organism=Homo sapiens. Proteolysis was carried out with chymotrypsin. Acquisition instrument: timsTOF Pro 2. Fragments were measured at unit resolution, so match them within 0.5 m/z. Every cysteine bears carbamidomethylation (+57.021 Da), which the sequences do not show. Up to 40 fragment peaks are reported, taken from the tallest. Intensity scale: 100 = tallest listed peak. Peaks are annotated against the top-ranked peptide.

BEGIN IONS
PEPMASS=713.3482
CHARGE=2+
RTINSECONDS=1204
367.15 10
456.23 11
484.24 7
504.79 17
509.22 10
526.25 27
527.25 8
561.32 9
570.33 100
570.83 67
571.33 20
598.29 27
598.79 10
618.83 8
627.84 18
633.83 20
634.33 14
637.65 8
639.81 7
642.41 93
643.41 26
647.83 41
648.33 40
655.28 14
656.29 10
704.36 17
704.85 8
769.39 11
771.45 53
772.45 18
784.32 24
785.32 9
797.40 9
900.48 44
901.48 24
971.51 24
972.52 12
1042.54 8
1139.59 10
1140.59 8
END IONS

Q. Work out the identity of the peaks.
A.
- y6, 642.41
- y7, 771.45
- y8, 900.48
- y9, 971.51
- y10, 1042.54
- y11, 1139.59
- y11^2, 570.33
- y12^2, 627.84
- b6, 526.25
- b7, 655.28
- b8, 784.32
- b12^2, 598.29
- b13^2, 647.83
- b4-NH3, 367.15
- b6-NH3, 509.22
- precursor-H2O^2, 704.36
- y6+i, 643.41
- y7+i, 772.45
- b8+i, 785.32
- y8+i, 901.48
- y9+i, 972.52
- y11+i, 1140.59

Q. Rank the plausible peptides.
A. GNDPAAEEPSRAVL
Estimated probability: 0.99
Other possibilities: none

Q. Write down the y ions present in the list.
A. y6, y7, y8, y9, y10, y11 and y12.

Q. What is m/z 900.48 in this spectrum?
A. At m/z 900.48 the ion is y8, which denotes the last 8 residues (EEPSRAVL), charge 1+.

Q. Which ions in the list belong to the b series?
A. b6, b7, b8, b12 and b13.